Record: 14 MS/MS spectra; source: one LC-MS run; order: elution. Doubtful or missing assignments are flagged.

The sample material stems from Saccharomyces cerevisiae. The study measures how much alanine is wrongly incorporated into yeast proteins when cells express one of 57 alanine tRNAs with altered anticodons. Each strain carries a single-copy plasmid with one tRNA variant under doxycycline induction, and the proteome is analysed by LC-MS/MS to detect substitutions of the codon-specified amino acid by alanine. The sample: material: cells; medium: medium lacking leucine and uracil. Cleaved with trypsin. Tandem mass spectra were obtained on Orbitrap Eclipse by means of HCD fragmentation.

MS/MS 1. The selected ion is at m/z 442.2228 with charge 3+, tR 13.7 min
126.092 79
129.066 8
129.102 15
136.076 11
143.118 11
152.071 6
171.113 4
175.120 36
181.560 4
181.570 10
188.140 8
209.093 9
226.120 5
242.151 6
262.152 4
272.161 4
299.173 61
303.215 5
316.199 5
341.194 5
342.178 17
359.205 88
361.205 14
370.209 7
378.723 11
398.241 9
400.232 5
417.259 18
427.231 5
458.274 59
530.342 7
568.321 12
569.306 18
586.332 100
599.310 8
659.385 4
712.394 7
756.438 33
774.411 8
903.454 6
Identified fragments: {"y(1) +R": 175.120, "y(2) +K": 303.215, "y(3) +N": 417.259, "y(4) +I": 530.342, "y(5) +E": 659.385, "y(6) +D": 774.411, "y(7) +E": 903.454, "y(3)-NH3": 400.232, "immonium K(ac)-NH3": 126.092, "immonium Y": 136.076, "immonium K(ac)": 143.118}
Interpretation: SK[Acetyl]YEDEINKR isolated at M+1
Confidence: 0.90
Chemical formula: C56H90N16O21

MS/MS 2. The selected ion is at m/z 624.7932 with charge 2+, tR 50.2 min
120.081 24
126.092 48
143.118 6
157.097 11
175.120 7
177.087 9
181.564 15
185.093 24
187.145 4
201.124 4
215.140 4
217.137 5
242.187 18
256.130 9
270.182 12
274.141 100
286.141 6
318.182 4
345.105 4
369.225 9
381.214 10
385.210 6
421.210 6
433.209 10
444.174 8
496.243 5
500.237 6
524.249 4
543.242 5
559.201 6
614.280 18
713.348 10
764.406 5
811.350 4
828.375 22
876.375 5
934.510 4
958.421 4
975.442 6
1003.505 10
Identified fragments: {"y(2) +SA": 177.087, "y(3) +P": 274.141, "y(4) +F": 421.210, "b(2) +K[Acetyl]V": 270.182, "b(3) +D": 385.210, "b(4) +D": 500.237, "b(5) +N": 614.280, "b(6) +V": 713.348, "b(7) +D": 828.375, "b(8) +F": 975.442, "y(3)-H2O": 256.130, "b(7)-NH3": 811.350, "b(8)-NH3": 958.421, "a(1)": 143.118, "a(2)": 242.187, "PS-CO internal": 157.097, "PS internal": 185.093, "DDN internal": 345.105, "VDDN internal": 444.174, "immonium F": 120.081, "immonium K(ac)-NH3": 126.092}
Interpretation: K[Acetyl]VDDNVDFPSA
Confidence: 0.99
Chemical formula: C54H81N13O21

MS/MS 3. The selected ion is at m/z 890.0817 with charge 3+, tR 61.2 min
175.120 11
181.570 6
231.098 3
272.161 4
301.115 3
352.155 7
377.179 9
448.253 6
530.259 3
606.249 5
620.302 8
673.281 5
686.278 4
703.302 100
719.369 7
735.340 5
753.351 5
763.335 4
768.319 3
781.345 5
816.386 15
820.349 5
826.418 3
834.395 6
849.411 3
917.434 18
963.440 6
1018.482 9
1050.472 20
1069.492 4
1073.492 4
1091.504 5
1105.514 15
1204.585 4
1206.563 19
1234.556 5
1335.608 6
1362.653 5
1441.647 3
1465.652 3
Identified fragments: {"y(1) +R": 175.120, "y(3) +SD": 377.179, "y(5) +ND": 606.249, "y(6) +P": 703.302, "y(6)++": 352.155, "y(7) +I": 816.386, "y(8) +T": 917.434, "y(9) +T": 1018.482, "y(10) +S": 1105.514, "y(11) +E": 1234.556, "y(12) +T": 1335.608, "b(3) +GNE": 301.115, "b(6) +SDK[Acetyl]": 673.281, "b(7) +F": 820.349, "b(9) +TK[Acetyl]": 1091.504, "b(10) +I": 1204.585, "y(6)-NH3": 686.278, "b(9)-H2O": 1073.492, "ET internal": 231.098, "TK[Acetyl] internal": 272.161}
Interpretation: GNESDK[Acetyl]FTK[Acetyl]IETESTTIPNDSDR
Confidence: 0.90
Chemical formula: C110H174N30O47

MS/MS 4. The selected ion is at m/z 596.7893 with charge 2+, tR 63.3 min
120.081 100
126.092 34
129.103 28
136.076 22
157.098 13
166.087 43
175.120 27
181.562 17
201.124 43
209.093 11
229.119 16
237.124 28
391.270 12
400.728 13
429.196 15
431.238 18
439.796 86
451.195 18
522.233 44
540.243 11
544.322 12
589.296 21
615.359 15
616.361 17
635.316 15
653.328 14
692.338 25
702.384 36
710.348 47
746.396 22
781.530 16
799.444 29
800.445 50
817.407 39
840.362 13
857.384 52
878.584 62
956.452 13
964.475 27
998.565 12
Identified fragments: {"y(1) +F": 166.087, "y(2) +A": 237.124, "b(6)": 540.243, "b(7) +I": 653.328, "b(8) +G": 710.348, "b(9) +M[Oxidation]": 857.384, "b(10) +V": 956.452, "b(2)-H2O": 209.093, "b(5)-H2O": 451.195, "b(6)-H2O": 522.233, "b(7)-H2O": 635.316, "b(8)-H2O": 692.338, "b(9)-NH3": 840.362, "immonium F": 120.081}
Interpretation: EPGANAIGM[Oxidation]VAF
Confidence: 0.99
Chemical formula: C52H81N13O17S

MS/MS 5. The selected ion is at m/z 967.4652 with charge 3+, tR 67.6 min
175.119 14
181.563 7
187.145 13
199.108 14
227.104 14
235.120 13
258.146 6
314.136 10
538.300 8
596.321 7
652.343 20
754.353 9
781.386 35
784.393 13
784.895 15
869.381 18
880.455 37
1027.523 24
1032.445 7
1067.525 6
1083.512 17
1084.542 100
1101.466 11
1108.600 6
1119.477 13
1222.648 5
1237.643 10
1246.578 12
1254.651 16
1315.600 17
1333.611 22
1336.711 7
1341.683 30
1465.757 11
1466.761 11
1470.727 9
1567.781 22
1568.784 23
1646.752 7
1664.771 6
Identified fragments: {"y(1) +R": 175.119, "y(4) +SYL": 538.300, "y(5) +N": 652.343, "y(6) +E": 781.386, "y(7) +V": 880.455, "y(8) +F": 1027.523, "y(9) +G": 1084.542, "y(10) +K[Acetyl]": 1254.651, "y(11) +S": 1341.683, "y(12) +E": 1470.727, "y(13) +P": 1567.781, "y(13)++": 784.393, "b(5)": 596.321, "b(9)": 1083.512, "b(10) +Y": 1246.578, "b(11) +S": 1333.611, "b(14) +PES": 1646.752, "y(9)-NH3": 1067.525, "b(11)-H2O": 1315.600, "a(2)": 187.145, "PE-CO internal": 199.108, "PE internal": 227.104, "PH internal": 235.120, "SK[Acetyl] internal": 258.146, "SPE internal": 314.136, "PHFSK[Acetyl]D internal": 754.353, "y(13)++ iso1": 784.895, "y(13) iso1": 1568.784}
Interpretation: TLPHFSK[Acetyl]DDYSPESK[Acetyl]GFVENSYLR
Confidence: 0.90
Chemical formula: C131H190N32O43

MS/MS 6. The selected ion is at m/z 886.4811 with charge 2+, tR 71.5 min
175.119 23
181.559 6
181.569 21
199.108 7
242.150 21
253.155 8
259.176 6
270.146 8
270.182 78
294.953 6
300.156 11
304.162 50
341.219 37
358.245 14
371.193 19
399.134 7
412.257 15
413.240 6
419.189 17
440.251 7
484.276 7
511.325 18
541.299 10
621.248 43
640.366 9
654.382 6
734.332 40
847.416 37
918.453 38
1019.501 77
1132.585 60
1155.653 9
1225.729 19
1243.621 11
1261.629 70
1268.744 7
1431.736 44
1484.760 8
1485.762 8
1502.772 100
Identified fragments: {"y(1) +R": 175.119, "y(2) +E": 304.162, "y(3) +D": 419.189, "y(5) +SD": 621.248, "y(6) +L": 734.332, "y(7) +L": 847.416, "y(8) +A": 918.453, "y(9) +T": 1019.501, "y(10) +L": 1132.585, "y(11) +E": 1261.629, "y(12) +K[Acetyl]": 1431.736, "y(13) +A": 1502.772, "b(2) +VK[Acetyl]": 270.182, "b(3) +A": 341.219, "b(4) +K[Acetyl]": 511.325, "b(5) +E": 640.366, "y(11)-H2O": 1243.621, "y(13)-H2O": 1484.760, "b(2)-NH3": 253.155, "K[Acetyl]A internal": 242.150, "K[Acetyl]E internal": 300.156, "AK[Acetyl]E internal": 371.193, "K[Acetyl]AK[Acetyl] internal": 412.257, "K[Acetyl]EL internal": 413.240, "AK[Acetyl]EL internal": 484.276, "K[Acetyl]AK[Acetyl]E internal": 541.299, "y(13)-H2O iso1": 1485.762}
Interpretation: VK[Acetyl]AK[Acetyl]ELTALLSDDER
Confidence: 0.90
Chemical formula: C76H130N20O28

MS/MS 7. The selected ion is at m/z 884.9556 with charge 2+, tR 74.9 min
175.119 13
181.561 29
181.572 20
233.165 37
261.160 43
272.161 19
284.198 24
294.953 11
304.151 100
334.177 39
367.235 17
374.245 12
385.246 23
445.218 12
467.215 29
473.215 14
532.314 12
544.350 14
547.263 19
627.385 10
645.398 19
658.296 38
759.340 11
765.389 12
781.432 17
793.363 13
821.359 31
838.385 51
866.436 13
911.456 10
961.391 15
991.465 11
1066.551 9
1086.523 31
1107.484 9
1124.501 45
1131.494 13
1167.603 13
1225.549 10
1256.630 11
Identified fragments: {"y(2) +K[Acetyl]D": 304.151, "y(3) +Y": 467.215, "y(11)": 1124.501, "y(12) +T": 1225.549, "b(2) +FI": 261.160, "b(3) +I": 374.245, "b(4) +K[Acetyl]": 544.350, "b(5) +T": 645.398, "y(11)-NH3": 1107.484, "b(5)-H2O": 627.385, "a(2)": 233.165, "K[Acetyl]T internal": 272.161, "IK[Acetyl] internal": 284.198, "YK[Acetyl] internal": 334.177, "IK[Acetyl]T-H2O internal": 367.235, "IK[Acetyl]T internal": 385.246, "PGGGGF internal": 473.215}
Interpretation: FIIK[Acetyl]TPGGGGFGQYK[Acetyl]D
Confidence: 0.40
Also possible: something else (0.60)

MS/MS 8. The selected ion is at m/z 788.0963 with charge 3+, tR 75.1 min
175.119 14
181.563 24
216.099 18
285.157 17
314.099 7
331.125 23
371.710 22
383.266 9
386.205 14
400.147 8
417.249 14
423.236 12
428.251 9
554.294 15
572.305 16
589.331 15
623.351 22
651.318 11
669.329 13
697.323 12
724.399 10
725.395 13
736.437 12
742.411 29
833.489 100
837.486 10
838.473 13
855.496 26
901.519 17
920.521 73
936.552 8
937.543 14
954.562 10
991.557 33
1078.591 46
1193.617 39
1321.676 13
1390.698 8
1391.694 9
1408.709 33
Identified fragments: {"y(1) +R": 175.119, "y(3) +TF": 423.236, "y(5) +SL": 623.351, "y(6) +L": 736.437, "y(7) +P": 833.489, "y(7)++": 417.249, "y(8) +S": 920.521, "y(9) +A": 991.557, "y(10) +S": 1078.591, "y(11) +D": 1193.617, "y(12) +Q": 1321.676, "y(13) +S": 1408.709, "b(2) +K[Acetyl]N": 285.157, "b(3) +T": 386.205, "b(5) +SV": 572.305, "b(6) +K[Acetyl]": 742.411, "b(6)++": 371.710, "b(7) +L": 855.496, "b(7)++": 428.251, "b(8) +V": 954.562, "y(13)-H2O": 1390.698, "y(13)-NH3": 1391.694, "b(5)-H2O": 554.294, "b(6)-H2O": 724.399, "b(7)-H2O": 837.486, "b(7)-NH3": 838.473, "b(8)-H2O": 936.552, "b(8)-NH3": 937.543, "NT internal": 216.099, "SQD internal": 331.125, "VK[Acetyl]L internal": 383.266}
Interpretation: K[Acetyl]NTSVK[Acetyl]LVSQDSASPLSLTFR
Confidence: 0.70
Also possible: [Acetyl]-KNTSVK[Acetyl]LVSQDSASPLSLTFR (0.20)
The site of the modification is ambiguous.

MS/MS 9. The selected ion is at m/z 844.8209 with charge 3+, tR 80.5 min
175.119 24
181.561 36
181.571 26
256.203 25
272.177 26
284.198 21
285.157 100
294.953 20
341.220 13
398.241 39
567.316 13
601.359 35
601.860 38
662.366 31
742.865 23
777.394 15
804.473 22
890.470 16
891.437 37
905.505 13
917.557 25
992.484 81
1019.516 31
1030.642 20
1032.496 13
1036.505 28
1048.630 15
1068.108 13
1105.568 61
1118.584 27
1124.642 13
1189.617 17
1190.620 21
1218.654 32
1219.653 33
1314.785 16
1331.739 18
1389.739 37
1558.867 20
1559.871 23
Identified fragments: {"y(1) +R": 175.119, "y(6)": 662.366, "y(7) +D": 777.394, "y(8) +N": 891.437, "y(9) +T": 992.484, "y(10) +I": 1105.568, "y(11) +I": 1218.654, "y(12) +I": 1331.739, "y(14) +GK[Acetyl]": 1558.867, "y(19)++": 1068.108, "y(20)++ +I": 1124.642, "b(2) +NK[Acetyl]": 285.157, "b(3) +I": 398.241, "b(10)++": 601.359, "b(11) +I": 1314.785, "K[Acetyl]I-CO internal": 256.203, "K[Acetyl]I internal": 284.198, "LGK[Acetyl] internal": 341.220, "b(10)++ iso1": 601.860, "y(11) iso1": 1219.653, "y(14) iso1": 1559.871}
Interpretation: NK[Acetyl]IIVNHLGK[Acetyl]IIITNDAATMLR
Confidence: 0.90
Chemical formula: C112H194N32O32S

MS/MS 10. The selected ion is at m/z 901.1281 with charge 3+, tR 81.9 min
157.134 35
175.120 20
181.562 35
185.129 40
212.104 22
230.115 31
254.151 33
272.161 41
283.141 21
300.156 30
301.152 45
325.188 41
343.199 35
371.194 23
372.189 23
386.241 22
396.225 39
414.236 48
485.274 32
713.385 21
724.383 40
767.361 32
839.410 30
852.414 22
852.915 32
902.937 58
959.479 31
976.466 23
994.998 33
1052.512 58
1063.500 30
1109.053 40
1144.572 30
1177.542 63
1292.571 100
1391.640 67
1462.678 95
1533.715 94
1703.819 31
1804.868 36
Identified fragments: {"y(1) +R": 175.120, "y(5)": 724.383, "y(6) +D": 839.410, "y(7) +H": 976.466, "y(8) +S": 1063.500, "y(9) +N": 1177.542, "y(10) +D": 1292.571, "y(11) +V": 1391.640, "y(12) +A": 1462.678, "y(13) +A": 1533.715, "y(13)++": 767.361, "y(14) +K[Acetyl]": 1703.819, "y(14)++": 852.414, "y(15) +T": 1804.868, "y(15)++": 902.937, "y(16)++ +L": 959.479, "y(17)++ +A": 994.998, "y(18)++ +D": 1052.512, "y(19)++ +L": 1109.053, "y(20)++ +A": 1144.572, "b(2) +LA": 185.129, "b(3) +S": 272.161, "b(4) +A": 343.199, "b(5) +A": 414.236, "b(6) +A": 485.274, "b(8) +LD": 713.385, "b(3)-H2O": 254.151, "b(4)-H2O": 325.188, "b(5)-H2O": 396.225, "a(2)": 157.134, "a(5)": 386.241, "ASA-H2O internal": 212.104, "ASA internal": 230.115, "ALD internal": 300.156, "ASAA internal": 301.152, "AALD internal": 371.194, "y(14)++ iso1": 852.915}
Interpretation: LASAAALDALTK[Acetyl]AAVDNSHDK[Acetyl]TMFR
Confidence: 0.90
Chemical formula: C116H189N33O39S

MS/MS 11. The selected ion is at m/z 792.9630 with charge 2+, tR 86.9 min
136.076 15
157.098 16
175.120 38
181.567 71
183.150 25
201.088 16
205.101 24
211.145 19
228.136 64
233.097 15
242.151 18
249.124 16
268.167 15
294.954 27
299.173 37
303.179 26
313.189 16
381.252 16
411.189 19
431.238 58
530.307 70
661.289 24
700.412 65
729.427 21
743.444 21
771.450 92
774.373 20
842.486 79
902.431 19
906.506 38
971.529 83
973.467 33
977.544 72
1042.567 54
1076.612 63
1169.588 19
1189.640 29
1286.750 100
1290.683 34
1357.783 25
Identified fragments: {"y(1) +R": 175.120, "y(7)": 743.444, "y(8) +Y": 906.506, "y(9) +A": 977.544, "y(10) +V": 1076.612, "y(12) +PI": 1286.750, "y(13) +A": 1357.783, "b(2) +GK[Acetyl]": 228.136, "b(3) +A": 299.173, "b(8)": 842.486, "b(10) +AE": 1042.567, "PI-CO internal": 183.150, "AE internal": 201.088, "PI internal": 211.145, "K[Acetyl]A internal": 242.151, "APIV internal": 381.252, "immonium Y": 136.076}
Interpretation: GK[Acetyl]APIVAYAELIAAR
Confidence: 0.90
Also possible: [Acetyl]-GKAPIVAYAELIAAR (0.05)
The site of the modification is ambiguous.
Chemical formula: C73H121N19O20

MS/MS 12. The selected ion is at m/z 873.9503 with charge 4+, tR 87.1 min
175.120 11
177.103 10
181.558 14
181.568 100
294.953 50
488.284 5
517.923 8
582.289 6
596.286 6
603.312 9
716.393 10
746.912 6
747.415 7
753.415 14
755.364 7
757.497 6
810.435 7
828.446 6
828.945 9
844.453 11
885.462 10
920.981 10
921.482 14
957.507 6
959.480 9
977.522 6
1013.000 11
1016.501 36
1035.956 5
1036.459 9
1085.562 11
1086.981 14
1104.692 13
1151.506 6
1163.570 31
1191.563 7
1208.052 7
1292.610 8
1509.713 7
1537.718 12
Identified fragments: {"y(1) +R": 175.120, "y(7)": 757.497, "y(10) +PLH": 1104.692, "y(14)++": 746.912, "y(15)++ +Y": 828.446, "y(16)++ +N": 885.462, "y(17)++ +A": 920.981, "y(18)++ +L": 977.522, "y(20)++ +SE": 1085.562, "b(12)-H2O": 1191.563, "b(12)-H2O++": 596.286, "y(14)++ iso1": 747.415, "y(15)++ iso1": 828.945, "y(17)++ iso1": 921.482}
Interpretation: LGSSSQSFK[Acetyl]SGTISELANYDSGEPLHSLVILGR isolated at M+1
Confidence: 0.90
Chemical formula: C152H243N41O53

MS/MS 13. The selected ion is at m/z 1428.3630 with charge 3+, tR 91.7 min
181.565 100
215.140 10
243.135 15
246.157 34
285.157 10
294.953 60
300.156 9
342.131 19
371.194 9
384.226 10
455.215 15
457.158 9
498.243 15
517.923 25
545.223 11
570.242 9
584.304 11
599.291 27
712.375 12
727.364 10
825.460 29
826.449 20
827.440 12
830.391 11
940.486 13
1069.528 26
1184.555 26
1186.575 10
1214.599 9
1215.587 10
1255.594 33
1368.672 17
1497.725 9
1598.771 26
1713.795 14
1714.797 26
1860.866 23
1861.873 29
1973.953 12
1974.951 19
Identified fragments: {"y(2) +AR": 246.157, "y(4) +HD": 498.243, "y(5) +T": 599.291, "y(6) +L": 712.375, "y(7) +L": 825.460, "y(8) +D": 940.486, "y(9) +E": 1069.528, "y(10) +D": 1184.555, "y(11) +A": 1255.594, "y(12) +L": 1368.672, "y(13) +E": 1497.725, "y(14) +T": 1598.771, "y(15) +D": 1713.795, "y(16) +F": 1860.866, "y(17) +L": 1973.953, "b(2) +IE": 243.135, "b(6)": 727.364, "a(2)": 215.140, "K[Acetyl]N internal": 285.157, "EK[Acetyl] internal": 300.156, "PDE internal": 342.131, "AEK[Acetyl] internal": 371.194, "K[Acetyl]NV internal": 384.226, "PDEL internal": 455.215, "DPDE internal": 457.158, "y(15) iso1": 1714.797, "y(16) iso1": 1861.873, "y(17) iso1": 1974.951}
Interpretation: IEAEK[Acetyl]NVK[Acetyl]TVDESNVDPDELLFDTELADEDLLTHDAR
Confidence: 0.90
Chemical formula: C183H288N46O72

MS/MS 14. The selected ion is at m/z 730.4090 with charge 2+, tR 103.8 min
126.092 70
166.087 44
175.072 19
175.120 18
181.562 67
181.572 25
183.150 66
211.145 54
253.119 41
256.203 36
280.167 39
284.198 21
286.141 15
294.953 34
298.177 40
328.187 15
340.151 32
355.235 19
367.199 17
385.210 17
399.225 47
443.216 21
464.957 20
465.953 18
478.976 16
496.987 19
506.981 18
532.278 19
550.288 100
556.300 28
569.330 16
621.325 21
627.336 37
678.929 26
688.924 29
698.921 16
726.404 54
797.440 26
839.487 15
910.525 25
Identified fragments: {"y(1) +F": 166.087, "y(2) +S": 253.119, "y(3) +S": 340.151, "y(5) +PL": 550.288, "y(6) +A": 621.325, "b(2) +K[Acetyl]I": 284.198, "b(3) +D": 399.225, "b(5) +ID": 627.336, "b(6) +V": 726.404, "b(7) +L": 839.487, "b(8) +A": 910.525, "y(5)-H2O": 532.278, "a(2)": 256.203, "PLS-H2O internal": 280.167, "PLS internal": 298.177, "IDV internal": 328.187, "PLSS internal": 385.210, "DIDV internal": 443.216, "immonium K(ac)-NH3": 126.092}
Interpretation: K[Acetyl]IDIDVLAPLSSF
Confidence: 0.99
Chemical formula: C68H110N14O21